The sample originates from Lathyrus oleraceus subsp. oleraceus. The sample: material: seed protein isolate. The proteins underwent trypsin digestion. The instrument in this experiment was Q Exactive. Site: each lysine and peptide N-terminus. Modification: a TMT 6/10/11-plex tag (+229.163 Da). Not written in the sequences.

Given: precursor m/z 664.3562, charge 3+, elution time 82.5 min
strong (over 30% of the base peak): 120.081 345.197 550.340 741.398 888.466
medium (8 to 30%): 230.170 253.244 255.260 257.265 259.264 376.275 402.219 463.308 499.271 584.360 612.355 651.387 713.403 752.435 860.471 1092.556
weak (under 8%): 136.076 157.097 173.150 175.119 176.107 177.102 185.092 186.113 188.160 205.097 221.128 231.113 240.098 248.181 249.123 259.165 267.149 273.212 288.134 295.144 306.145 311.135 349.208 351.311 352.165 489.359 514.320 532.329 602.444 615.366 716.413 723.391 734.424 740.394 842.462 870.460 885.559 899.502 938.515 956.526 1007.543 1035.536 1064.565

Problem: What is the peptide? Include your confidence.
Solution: N(deam)GPLEFFGFTTSSK
Match confidence: 99%
Alternatives: nothing close

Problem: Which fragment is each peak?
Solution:
m/z 120.081: immonium F
m/z 177.102: internal FG-CO
m/z 205.097: internal FG
m/z 221.128: internal FT-CO
m/z 230.170: intact tag
m/z 231.113: internal FT-H2O
m/z 249.123: internal FT
m/z 267.149: internal FF-CO
m/z 288.134: internal GFT-H2O
m/z 295.144: internal FF
m/z 306.145: internal GFT
m/z 345.197: b1+
m/z 352.165: internal FFG
m/z 376.275: y1+
m/z 402.219: b2+
m/z 463.308: y2+
m/z 499.271: b3+
m/z 532.329: y3-H2O+
m/z 550.340: y3+
m/z 584.360: a4+
m/z 612.355: b4+
m/z 651.387: y4+
m/z 713.403: a5+
m/z 723.391: b5-H2O+
m/z 734.424: y5-H2O+
m/z 741.398: b5+
m/z 752.435: y5+
m/z 860.471: a6+
m/z 870.460: b6-H2O+
m/z 888.466: b6+
m/z 899.502: y6+
m/z 938.515: y7-H2O+
m/z 956.526: y7+
m/z 1007.543: a7+
m/z 1035.536: b7+
m/z 1064.565: a8+
m/z 1092.556: b8+

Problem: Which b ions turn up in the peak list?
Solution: b1, b2, b3, b4, b5, b6, b7 and b8.

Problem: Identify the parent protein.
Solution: Cupin type-1 domain-containing protein (KIW84_076090, A0A9D4VX01, Pisum sativum), residues 354 to 367.

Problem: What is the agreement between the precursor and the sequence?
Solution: A theoretical m/z of 664.3557 puts the error at +0.7 ppm.

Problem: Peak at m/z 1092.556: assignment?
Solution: m/z 1092.556 is identified as b8+, representing the first 8 residues (NGPLEFFG), charge 1+.